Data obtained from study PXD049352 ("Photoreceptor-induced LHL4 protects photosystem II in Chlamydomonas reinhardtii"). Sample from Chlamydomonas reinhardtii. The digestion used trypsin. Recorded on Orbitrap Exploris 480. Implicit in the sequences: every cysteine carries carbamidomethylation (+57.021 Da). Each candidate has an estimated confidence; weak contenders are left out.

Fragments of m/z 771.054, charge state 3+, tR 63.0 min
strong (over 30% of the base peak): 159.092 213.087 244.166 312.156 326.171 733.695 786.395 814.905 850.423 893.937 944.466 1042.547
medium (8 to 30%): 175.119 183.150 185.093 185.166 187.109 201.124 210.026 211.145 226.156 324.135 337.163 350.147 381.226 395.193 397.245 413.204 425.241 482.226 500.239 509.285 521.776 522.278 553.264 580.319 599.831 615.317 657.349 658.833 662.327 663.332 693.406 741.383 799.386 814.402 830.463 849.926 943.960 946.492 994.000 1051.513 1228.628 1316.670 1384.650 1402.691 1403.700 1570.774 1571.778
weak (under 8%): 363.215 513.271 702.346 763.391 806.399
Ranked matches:
#1 IPDVTSAGPASSWPDHIAQHPK, probability 0.99
PTMs: none | Molecular formula: C103H155N29O32 | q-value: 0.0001 | Protein match: Prolyl endopeptidase (CHLRE_12g541800v5, A0A2K3D6V6) | Taxon: Chlamydomonas reinhardtii | Measured neutral mass: 2310.140 Da | Order taken from the database: I1-P2, T5-S6, P9-A10, P14-D15, P21-K22
Peak labels:
imm W: 159.092
a2: 183.150
b2: 211.145
y2-18: 226.156
y2: 244.166
int(PDV): 312.156
b3: 326.171
int(AQH): 337.163
int(PDH): 350.147
y3-18: 363.215
y3: 381.226
a4: 397.245
int(PDVT): 413.204
b4: 425.241
int(PDVTS): 500.239
y4: 509.285
y9-17^2+: 513.271
y9^2+: 521.776
y5: 580.319
int(PDHIAQ): 662.327
y6: 693.406
b8: 741.383
y15^2+: 814.402
y7: 830.463
y16^2+: 849.926
y18^2+: 943.960
y9: 1042.547
y10: 1228.628
y12: 1402.691
y12 iso1: 1403.700
y14: 1570.774
y14 iso1: 1571.778